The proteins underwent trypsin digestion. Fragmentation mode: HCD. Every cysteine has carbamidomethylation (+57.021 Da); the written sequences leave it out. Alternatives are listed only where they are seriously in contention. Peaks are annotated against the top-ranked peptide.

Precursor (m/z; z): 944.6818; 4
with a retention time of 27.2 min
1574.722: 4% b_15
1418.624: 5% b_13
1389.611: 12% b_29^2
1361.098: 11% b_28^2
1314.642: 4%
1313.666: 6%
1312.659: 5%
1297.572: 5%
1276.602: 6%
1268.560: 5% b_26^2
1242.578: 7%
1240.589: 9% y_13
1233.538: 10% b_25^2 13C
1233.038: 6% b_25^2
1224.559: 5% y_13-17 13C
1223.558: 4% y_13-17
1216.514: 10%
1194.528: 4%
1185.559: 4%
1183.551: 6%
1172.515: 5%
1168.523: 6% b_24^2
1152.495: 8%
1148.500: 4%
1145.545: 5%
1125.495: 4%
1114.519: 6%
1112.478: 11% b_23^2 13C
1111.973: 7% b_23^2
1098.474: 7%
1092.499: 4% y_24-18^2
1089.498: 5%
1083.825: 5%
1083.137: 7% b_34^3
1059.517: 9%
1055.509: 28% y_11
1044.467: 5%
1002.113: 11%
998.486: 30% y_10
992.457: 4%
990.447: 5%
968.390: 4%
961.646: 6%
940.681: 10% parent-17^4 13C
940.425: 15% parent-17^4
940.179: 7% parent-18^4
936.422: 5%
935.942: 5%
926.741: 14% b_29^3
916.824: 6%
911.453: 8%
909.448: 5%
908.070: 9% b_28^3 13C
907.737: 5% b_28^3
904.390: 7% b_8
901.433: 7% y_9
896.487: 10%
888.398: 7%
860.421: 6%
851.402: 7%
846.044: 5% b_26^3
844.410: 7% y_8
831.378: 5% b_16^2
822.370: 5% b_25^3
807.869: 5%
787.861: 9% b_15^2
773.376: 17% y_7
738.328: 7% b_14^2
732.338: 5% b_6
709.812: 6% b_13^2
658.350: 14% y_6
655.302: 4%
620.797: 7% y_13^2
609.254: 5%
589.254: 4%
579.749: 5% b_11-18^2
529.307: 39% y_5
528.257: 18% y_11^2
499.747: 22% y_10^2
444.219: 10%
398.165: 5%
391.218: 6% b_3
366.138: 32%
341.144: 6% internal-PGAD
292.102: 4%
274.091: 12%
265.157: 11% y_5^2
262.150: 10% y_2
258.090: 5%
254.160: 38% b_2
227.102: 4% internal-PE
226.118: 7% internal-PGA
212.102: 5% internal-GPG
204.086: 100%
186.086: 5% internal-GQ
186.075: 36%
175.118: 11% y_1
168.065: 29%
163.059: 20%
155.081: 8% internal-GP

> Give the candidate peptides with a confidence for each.
1) RPHPEDGDGQSLEGVSSSGDSAGLEAGQGPGADEPGLSR | 99%

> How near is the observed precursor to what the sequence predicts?
The m/z should be 944.6811 in theory, so the error is +0.7 ppm.

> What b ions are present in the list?
b2, b3, b6, b8, b13, b14, b15, b16, b23, b24, b25, b26, b28, b29 and b34.